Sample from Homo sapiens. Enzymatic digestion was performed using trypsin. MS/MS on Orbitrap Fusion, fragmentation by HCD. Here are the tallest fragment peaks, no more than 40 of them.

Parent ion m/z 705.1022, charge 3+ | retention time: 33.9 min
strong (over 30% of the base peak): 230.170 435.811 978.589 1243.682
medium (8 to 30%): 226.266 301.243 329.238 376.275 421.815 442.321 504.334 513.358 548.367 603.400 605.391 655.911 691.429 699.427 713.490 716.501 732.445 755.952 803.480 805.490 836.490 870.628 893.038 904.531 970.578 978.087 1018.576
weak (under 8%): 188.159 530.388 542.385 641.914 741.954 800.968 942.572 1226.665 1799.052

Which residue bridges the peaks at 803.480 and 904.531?
Spacing 101.051 -> threonine (T), residue mass 101.048.

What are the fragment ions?
230.17 [cleaved tag], 301.24 [a1], 329.24 [b1], 376.28 [y1], 435.81 [b4++], 442.32 [b2], 504.33 [y2], 513.36 [b3], 542.39 [int LAK(+229.16)], 548.37 [b6++], 603.40 [y3], 605.39 [b7++], 655.91 [b8++], 691.43 [b9++], 699.43 [precursor-NH3+++], 732.45 [y4], 755.95 [b10++], 800.97 [y10++], 803.48 [y5], 805.49 [b11++], 836.49 [y11++], 893.04 [y12++], 904.53 [y6], 1018.58 [y7], 1226.67 [y9-NH3], 1243.68 [y9]

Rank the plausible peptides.
(+229.16)-VLAK(+229.16)PQNTAEVQK(+229.16)
Match confidence: 0.99

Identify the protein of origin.
Poliovirus receptor (PVR, P15151), residues 141 to 153.

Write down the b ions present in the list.
b1, b2, b3, b4, b6, b7, b8, b9, b10 and b11.

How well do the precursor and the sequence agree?
The calculated m/z is 705.1031, so the error is -1.3 ppm.